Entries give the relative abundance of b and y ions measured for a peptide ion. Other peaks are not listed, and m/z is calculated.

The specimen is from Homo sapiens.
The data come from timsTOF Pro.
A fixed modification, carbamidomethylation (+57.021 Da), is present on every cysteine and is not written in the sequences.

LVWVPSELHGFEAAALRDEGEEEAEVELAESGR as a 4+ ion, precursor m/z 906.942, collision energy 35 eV
399.239,771 = b3
448.215,1000 = y4
498.307,647 = b4
519.252,541 = y5
530.767,729 = y10(2+)
632.336,517 = y6
633.338,697 = b11(2+)
761.379,910 = y7
860.447,795 = y8
989.490,82 = y9
1044.988,451 = y19(2+)
1060.527,492 = y10
1080.506,549 = y20(2+)
1254.080,558 = y23(2+)
1282.591,402 = y24(2+)
1318.612,394 = y12

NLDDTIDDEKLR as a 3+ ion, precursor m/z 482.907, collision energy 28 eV
416.298,157 = y3
495.267,1000 = y8(2+)
545.341,535 = y4
552.780,824 = y9(2+)
610.294,931 = y10(2+)
660.367,453 = y5
672.320,340 = b6
775.394,924 = y6
888.479,490 = y7
989.526,283 = y8
1219.580,629 = y10

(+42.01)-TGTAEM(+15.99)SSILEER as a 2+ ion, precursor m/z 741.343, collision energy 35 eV
304.162,652 = y2
433.204,617 = y3
546.288,574 = y4
659.372,800 = y5
746.404,1000 = y6
833.436,696 = y7

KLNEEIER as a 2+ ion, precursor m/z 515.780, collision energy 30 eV
417.246,353 = y3
675.331,741 = y5
789.374,1000 = y6
856.441,412 = b7
902.458,753 = y7

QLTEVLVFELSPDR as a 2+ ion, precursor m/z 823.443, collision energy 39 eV
343.198,358 = b3
472.240,567 = b4
474.231,534 = y4
571.309,858 = b5
587.315,507 = y5
684.393,527 = b6
716.357,635 = y6
783.461,574 = b7
863.426,541 = y7
962.494,453 = y8
1059.572,595 = b9
1075.578,1000 = y9
1172.656,588 = b10
1303.689,487 = y11

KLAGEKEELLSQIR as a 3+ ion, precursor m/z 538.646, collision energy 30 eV
499.287,432 = b5
503.294,1000 = y4
556.322,439 = b10(2+)
558.325,367 = y9(2+)
616.378,514 = y5
627.382,503 = b6
651.357,500 = y11(2+)
686.875,313 = y12(2+)
729.462,762 = y6
743.417,446 = y13(2+)
858.504,292 = y7
885.468,221 = b8
987.547,388 = y8
998.552,102 = b9

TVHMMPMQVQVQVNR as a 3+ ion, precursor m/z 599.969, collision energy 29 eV
258.648,58 = y4(2+)
289.162,58 = y2
338.182,165 = b3
349.162,93 = b6(2+)
372.212,17 = y6(2+)
388.230,183 = y3
414.682,119 = b7(2+)
421.746,76 = y7(2+)
469.223,312 = b4
478.711,172 = b8(2+)
485.775,67 = y8(2+)
516.289,643 = y4
528.245,99 = b9(2+)
551.295,24 = y9(2+)
592.275,81 = b10(2+)
599.822,99 = y10(2+)
600.263,494 = b5
615.357,1000 = y5
641.809,121 = b11(2+)
665.342,82 = y11(2+)
697.316,144 = b6
743.416,407 = y6
755.372,104 = b13(2+)
799.392,69 = y13(2+)
828.357,383 = b7
842.484,562 = y7
956.415,425 = b8
970.543,95 = y8
1055.484,165 = b9
1101.583,52 = y9
1183.542,40 = b10
1198.636,25 = y10
1282.610,48 = b11

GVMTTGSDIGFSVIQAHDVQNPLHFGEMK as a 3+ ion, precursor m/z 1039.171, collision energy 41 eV
288.138,519 = b3
389.185,637 = b4
600.795,496 = y10(2+)
611.286,496 = y5
811.891,711 = y14(2+)
862.398,489 = b9
919.419,548 = b10
932.462,948 = y16(2+)
981.996,622 = y17(2+)
1099.047,1000 = y19(2+)
1127.557,852 = y20(2+)
1128.042,696 = b22(2+)
1200.583,378 = y10
1241.613,748 = y22(2+)
1364.163,637 = y25(2+)
1365.672,556 = b14
1414.678,163 = y12

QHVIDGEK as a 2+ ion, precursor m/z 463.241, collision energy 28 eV
266.125,608 = b2
333.177,878 = y3
365.193,652 = b3
448.204,1000 = y4
561.288,912 = y5
660.356,834 = y6
797.415,122 = y7